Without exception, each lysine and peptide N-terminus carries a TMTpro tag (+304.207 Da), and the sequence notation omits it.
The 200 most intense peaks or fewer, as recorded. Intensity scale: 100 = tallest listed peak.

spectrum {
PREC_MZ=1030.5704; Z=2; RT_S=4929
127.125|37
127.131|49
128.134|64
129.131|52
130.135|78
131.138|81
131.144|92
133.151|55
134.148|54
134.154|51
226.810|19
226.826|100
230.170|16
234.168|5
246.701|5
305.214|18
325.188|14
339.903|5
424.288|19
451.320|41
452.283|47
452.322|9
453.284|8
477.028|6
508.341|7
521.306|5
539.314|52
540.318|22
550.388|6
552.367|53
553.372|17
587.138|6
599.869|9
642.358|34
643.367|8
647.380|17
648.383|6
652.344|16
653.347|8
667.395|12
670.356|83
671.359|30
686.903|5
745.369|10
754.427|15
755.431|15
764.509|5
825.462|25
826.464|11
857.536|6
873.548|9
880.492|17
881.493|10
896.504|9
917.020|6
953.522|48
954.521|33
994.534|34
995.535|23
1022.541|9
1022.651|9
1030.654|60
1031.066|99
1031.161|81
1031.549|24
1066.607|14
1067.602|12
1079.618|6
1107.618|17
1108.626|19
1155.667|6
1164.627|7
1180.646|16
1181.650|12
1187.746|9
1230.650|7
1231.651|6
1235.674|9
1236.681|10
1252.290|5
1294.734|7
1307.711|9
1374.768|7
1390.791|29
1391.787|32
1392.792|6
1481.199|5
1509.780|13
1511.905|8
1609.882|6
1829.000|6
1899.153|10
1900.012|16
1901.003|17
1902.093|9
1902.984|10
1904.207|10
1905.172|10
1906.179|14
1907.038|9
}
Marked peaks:
y1 +K 451.320
y2 +T 552.367
y3 +D 667.395
y4 +S 754.427
y5 +A 825.462
y6 +A 896.504
y7 +G 953.522
y8 +I 1066.607
y9 +N 1180.646
y11 +PL 1390.791
b1 +F 452.283
b2 +S 539.314
b3 +M 670.356
b5 +PL 880.492
b6 +N 994.534
b7 +I 1107.618
b9 +GA 1235.674
b2-H2O 521.306
b3-H2O 652.344
a1 424.288
a3 642.358
a7 1079.618
int. PLN 325.188
intact tag 305.214
tag reporter 127.125
tag reporter 127.131
tag reporter 128.134
tag reporter 129.131
tag reporter 130.135
tag reporter 131.138
tag reporter 131.144
tag reporter 133.151
tag reporter 134.148
tag reporter 134.154
y1 iso1 452.322
b1 iso1 453.284
b2 iso1 540.318
y2 iso1 553.372
a3 iso1 643.367
b3-H2O iso1 653.347
b3 iso1 671.359
y5 iso1 826.464
b5 iso1 881.493
y7 iso1 954.521
b6 iso1 995.535
y8 iso1 1067.602
b7 iso1 1108.626
y9 iso1 1181.650
b9 iso1 1236.681
y11 iso1 1391.787
y11 iso2 1392.792
What it could be: {"FSMPLNIGAASDTK": "99%"}
Mods: only the fixed ones | Molecular formula: C79[13C]14H152N18[15N]4O27S | Monoisotopic mass: 2059.1269 Da | Mass error: -0.3 ppm | Cleavages seen: 12 of 13 | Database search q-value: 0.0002 | Source protein: Putative outer membrane protein (Bd3059, Q6MIT9) | Order not shown by the fragments: P4-L5

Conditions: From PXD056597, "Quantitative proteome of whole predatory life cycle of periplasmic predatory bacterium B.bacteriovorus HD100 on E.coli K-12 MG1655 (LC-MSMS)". Sampled organism(s): Bdellovibrio bacteriovorus HD100. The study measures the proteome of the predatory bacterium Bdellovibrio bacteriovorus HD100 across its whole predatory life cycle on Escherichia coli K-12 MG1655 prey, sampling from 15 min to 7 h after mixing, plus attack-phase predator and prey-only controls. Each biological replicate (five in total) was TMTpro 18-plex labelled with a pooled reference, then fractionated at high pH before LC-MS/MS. Sample details: strain: HD100 and K-12 MG1655; material: cell pellet; genotype: wild type; medium: Ca/HEPES buffer. The protein sample was treated with trypsin for digestion. Instrument used: Orbitrap Fusion Lumos.